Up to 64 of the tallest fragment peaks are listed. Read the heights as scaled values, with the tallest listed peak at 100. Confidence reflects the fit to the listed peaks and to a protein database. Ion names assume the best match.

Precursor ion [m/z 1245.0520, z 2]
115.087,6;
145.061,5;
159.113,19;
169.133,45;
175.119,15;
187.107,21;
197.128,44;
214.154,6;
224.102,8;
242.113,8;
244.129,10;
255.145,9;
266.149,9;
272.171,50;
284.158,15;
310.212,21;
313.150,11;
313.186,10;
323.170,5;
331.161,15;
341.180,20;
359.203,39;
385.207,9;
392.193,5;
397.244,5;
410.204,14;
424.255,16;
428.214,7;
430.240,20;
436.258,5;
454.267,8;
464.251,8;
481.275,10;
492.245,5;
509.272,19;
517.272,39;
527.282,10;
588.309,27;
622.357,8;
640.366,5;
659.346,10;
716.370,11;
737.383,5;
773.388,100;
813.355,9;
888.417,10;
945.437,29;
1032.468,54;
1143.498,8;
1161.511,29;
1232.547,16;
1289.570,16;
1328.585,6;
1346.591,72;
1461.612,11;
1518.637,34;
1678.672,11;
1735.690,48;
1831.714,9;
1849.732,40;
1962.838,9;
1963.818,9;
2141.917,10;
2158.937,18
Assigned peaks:
175.119  y1
272.171  y2
359.203  y3
430.240  y4
517.272  y5
588.309  y6
659.346  y7
716.370  y8
773.388  y9
888.417  y10
945.437  y11
1032.468  y12
1161.511  y13
1232.547  y14
1289.570  y15
1346.591  y16
1461.612  y17
1518.637  y18
1678.672  y19
1735.690  y20
1849.732  y21
2158.937  y24
187.107  b2
244.129  b3
331.161  b4
428.214  b5
527.282  b6
640.366  b7
1143.498  b12
1328.585  b15
255.145  y2-NH3
1831.714  y21-H2O
2141.917  y24-NH3
313.150  b4-H2O
410.204  b5-H2O
509.272  b6-H2O
622.357  b7-H2O
737.383  b8-NH3
159.113  a2
145.061  int. GS
169.133  int. PV-CO
197.128  int. PV
224.102  int. GSP-H2O
242.113  int. GSP
266.149  int. SPV-H2O
284.158  int. SPV
310.212  int. PVL
341.180  int. VGSP
397.244  int. SPVL
424.255  int. PVLN
481.275  int. PVLNG
Suggested sequence: SVGSPVLNGC(cam)GDGGAESGDGGAASASPR
Certainty: 0.99
PTMs: carbamidomethylation on C10 | Calculated monoisotopic mass: 2488.0885 Da | Mass error: +0.4 ppm | Matched intensity: 92% | Protein match: Eukaryotic peptide chain release factor GTP-binding subunit ERF3A isoform X1 (LOC118264000, A0A2H1VE87) | Protein positions: 72-99 | Species: Spodoptera frugiperda | Residues whose order the peaks leave open: S1-V2

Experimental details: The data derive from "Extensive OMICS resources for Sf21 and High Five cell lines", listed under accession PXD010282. Organisms in this study: Spodoptera frugiperda and Trichoplusia ni. Sample details: strain: Sf21; material: cells; extract: tryptic peptides, high pH reversed-phase prefractionated; method: MaxQuant Andromeda peak list, HCD FTMS. The digest was prepared with trypsin. Where isotope peaks gave a fragment's charge, it was converted to its singly charged m/z.